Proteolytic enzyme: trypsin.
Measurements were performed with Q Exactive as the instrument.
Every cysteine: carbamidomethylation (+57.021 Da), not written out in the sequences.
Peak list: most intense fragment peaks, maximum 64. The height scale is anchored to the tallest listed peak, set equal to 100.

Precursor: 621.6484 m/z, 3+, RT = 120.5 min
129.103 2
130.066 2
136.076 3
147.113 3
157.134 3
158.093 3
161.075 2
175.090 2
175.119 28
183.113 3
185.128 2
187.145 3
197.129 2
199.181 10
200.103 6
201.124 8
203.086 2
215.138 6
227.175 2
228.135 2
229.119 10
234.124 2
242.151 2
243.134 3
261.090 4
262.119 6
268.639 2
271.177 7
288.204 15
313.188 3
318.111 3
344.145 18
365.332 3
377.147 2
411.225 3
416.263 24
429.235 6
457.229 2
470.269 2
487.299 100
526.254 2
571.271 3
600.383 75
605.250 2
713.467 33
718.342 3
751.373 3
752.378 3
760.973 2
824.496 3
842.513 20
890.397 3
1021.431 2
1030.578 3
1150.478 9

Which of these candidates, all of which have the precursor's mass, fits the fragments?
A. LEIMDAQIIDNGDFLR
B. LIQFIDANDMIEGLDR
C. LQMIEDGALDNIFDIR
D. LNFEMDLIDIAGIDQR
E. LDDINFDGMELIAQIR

Candidate E. The number of matched b and y ions is 3 for A, 2 for B, 3 for C, 2 for D and 16 for E.

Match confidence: 0.99
Labelled peaks: [(157.134, "internal IA-CO"), (158.093, "y1-NH3"), (175.119, "y1"), (185.128, "internal IA"), (199.181, "internal LI-CO"), (200.103, "internal AQ"), (201.124, "a2"), (215.138, "internal EL-CO"), (227.175, "internal LI"), (228.135, "internal IN"), (229.119, "b2"), (234.124, "internal NF-CO"), (242.151, "internal QI"), (243.134, "internal EL"), (261.090, "internal ME"), (262.119, "internal NF"), (271.177, "y2-NH3"), (288.204, "y2"), (313.188, "internal IAQ"), (318.111, "internal GME"), (344.145, "b3"), (377.147, "internal NFD"), (416.263, "y3"), (429.235, "a4"), (457.229, "b4"), (470.269, "y4-NH3"), (487.299, "y4"), (571.271, "b5"), (600.383, "y5"), (713.467, "y6"), (718.342, "b6"), (824.496, "y7-H2O"), (842.513, "y7"), (890.397, "b8"), (1021.431, "b9"), (1030.578, "y9"), (1150.478, "b10")]